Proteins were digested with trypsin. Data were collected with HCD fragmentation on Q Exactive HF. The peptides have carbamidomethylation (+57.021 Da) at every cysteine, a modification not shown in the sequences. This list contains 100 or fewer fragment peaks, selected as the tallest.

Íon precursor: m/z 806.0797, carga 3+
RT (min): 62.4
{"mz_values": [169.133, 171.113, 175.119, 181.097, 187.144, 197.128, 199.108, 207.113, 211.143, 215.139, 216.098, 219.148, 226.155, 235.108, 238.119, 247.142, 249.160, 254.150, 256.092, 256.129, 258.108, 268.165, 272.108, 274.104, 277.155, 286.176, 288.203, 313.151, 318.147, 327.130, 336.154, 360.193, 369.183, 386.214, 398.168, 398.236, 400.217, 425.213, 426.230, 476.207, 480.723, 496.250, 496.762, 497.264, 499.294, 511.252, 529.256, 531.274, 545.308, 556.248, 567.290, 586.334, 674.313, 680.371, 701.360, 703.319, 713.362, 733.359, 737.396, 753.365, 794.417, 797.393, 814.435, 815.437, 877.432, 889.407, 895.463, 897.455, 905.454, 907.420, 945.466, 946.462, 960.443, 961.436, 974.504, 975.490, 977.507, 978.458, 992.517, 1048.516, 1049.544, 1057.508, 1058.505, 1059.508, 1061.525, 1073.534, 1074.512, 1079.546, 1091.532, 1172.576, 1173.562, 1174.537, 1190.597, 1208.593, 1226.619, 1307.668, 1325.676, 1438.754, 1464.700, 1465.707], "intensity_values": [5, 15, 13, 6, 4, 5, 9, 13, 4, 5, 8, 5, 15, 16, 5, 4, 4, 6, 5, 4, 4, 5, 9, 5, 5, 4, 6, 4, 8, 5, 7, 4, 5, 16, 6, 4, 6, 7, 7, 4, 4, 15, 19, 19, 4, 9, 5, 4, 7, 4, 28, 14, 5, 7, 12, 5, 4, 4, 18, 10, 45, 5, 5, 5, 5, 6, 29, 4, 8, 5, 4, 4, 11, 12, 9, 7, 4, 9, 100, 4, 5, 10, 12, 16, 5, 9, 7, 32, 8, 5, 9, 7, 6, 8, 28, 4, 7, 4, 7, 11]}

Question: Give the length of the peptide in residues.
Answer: 24 amino acid residues.

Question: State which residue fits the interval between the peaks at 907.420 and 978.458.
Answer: The interval measures 71.038 and matches alanine (A), residue mass 71.037.

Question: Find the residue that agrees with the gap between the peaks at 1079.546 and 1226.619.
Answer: The two peaks differ by 147.073; this matches phenylalanine (F), residue mass 147.068.

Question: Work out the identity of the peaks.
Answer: 175.119 y1 +R, 425.213 y3 +SY, 496.250 y4 +A, 567.290 y5 +A, 680.371 y6 +L, 737.396 y7 +G, 794.417 y8 +G, 895.463 y9 +T, 992.517 y10 +P, 496.762 y10^2, 1079.546 y11 +S, 1226.619 y12 +F, 1325.676 y13 +V, 1438.754 y14 +L, 258.108 b3 +AAD, 529.256 b6 +GTL, 907.420 b9 +YNT, 978.458 b10 +A, 1091.532 b11 +L, 1190.597 b12 +V, 360.193 y7-H2O^2, 974.504 y10-H2O, 975.490 y10-NH3, 1061.525 y11-H2O, 531.274 y11-H2O^2, 1208.593 y12-H2O, 1307.668 y13-H2O, 398.168 b5-H2O, 511.252 b6-H2O, 674.313 b7-H2O, 889.407 b9-H2O, 960.443 b10-H2O, 961.436 b10-NH3, 1073.534 b11-H2O, 1074.512 b11-NH3, 1172.576 b12-H2O, 1173.562 b12-NH3, 171.113 internal GL, 181.097 internal PT-H2O, 187.144 internal TL-CO, 197.128 internal TL-H2O, 199.108 internal PT, 207.113 internal FS-CO, 215.139 internal TL, 216.098 internal NT, 219.148 internal VF-CO, 235.108 internal FS, 238.119 internal PTG-H2O, 247.142 internal VF, 249.160 internal LY-CO, 256.092 internal DGT-H2O, 256.129 internal PTG, 268.165 internal TAL-H2O, 274.104 internal DGT, 277.155 internal LY, 286.176 internal TAL, 313.151 internal PTGG, 400.217 internal NTAL, 497.264 y10^2 isotope

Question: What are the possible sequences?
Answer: AADGTLYNTALVFSPTGGLAASYR 0.99

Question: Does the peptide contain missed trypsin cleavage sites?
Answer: No, none.

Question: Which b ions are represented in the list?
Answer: b3, b6, b9, b10, b11 and b12.